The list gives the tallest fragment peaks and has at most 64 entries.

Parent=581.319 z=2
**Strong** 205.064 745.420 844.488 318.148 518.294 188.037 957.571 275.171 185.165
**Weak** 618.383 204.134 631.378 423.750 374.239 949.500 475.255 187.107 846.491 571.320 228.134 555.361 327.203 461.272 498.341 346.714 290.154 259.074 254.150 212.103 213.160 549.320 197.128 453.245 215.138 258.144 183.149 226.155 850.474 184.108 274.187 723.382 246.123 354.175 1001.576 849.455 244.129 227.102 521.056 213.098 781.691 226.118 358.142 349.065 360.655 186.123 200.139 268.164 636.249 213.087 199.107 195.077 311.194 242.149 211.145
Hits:
#1 GM(+15.99)IVNIGSVAGK (99%)
PTMs: oxidation on M2 | Calculated mass: 1160.6223 Da | Matched intensity: 64% | Backbone bonds with an ion: 9 of 11 | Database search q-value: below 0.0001 | Organism: Chlorobaculum tepidum | Measured neutral mass: 1160.623 Da | Residues whose order the peaks leave open: G1-M2, G11-K12
Matched peaks: 205.06 b2, 745.42 y8, 844.49 y9, 318.15 b3, 518.29 y6, 957.57 y10, 275.17 y3, 185.17 internal-IV-CO, 204.13 y2, 631.38 y7, 374.24 y4, 187.11 y2-NH3, 228.13 internal-NI, 327.20 internal-IVN, 461.27 y5, 290.15 a3, 254.15 b3-CH4SO, 213.16 internal-IV, 549.32 p-CH4SO(2+), 258.14 y3-NH3, 244.13 internal-GSV, 226.12 internal-GSV-H2O, 186.12 y2-H2O, 200.14 internal-NI-CO

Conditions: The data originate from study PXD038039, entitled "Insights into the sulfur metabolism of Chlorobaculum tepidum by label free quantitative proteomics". Biological source: Chlorobaculum tepidum TLS. Proteolysis: trypsin. The peptide ions were fragmented by HCD.